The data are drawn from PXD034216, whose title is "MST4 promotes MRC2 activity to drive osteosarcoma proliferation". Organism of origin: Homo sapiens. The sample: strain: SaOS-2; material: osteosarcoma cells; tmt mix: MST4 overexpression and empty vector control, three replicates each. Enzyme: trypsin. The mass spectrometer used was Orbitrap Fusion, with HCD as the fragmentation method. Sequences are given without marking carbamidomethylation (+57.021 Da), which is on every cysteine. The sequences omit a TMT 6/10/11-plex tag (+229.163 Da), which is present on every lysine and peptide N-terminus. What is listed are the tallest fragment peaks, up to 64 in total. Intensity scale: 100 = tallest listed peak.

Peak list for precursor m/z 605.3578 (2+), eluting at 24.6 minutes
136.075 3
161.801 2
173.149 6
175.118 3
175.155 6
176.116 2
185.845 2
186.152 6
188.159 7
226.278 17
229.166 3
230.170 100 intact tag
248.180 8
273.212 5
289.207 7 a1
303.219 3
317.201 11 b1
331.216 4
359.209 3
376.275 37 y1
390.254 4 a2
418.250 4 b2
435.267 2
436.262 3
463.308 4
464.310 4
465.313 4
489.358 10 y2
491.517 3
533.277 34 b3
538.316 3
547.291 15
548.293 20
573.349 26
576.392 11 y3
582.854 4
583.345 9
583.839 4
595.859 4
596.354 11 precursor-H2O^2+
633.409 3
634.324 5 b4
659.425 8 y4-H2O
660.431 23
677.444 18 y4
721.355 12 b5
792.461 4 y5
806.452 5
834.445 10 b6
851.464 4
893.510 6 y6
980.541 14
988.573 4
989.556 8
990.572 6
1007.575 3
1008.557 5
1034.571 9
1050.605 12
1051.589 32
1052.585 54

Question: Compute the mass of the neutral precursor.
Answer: The neutral mass is 1208.701 Da, from (m/z − 1.00728) × 2.

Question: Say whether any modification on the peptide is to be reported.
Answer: No.

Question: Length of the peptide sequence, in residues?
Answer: Peptide length = 7 residues.

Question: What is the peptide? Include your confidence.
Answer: STDTSLK, high

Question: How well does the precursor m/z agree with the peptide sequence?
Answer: Since the calculated m/z is 605.3582, the error works out to -0.6 ppm.

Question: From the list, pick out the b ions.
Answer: b1, b2, b3, b4, b5 and b6.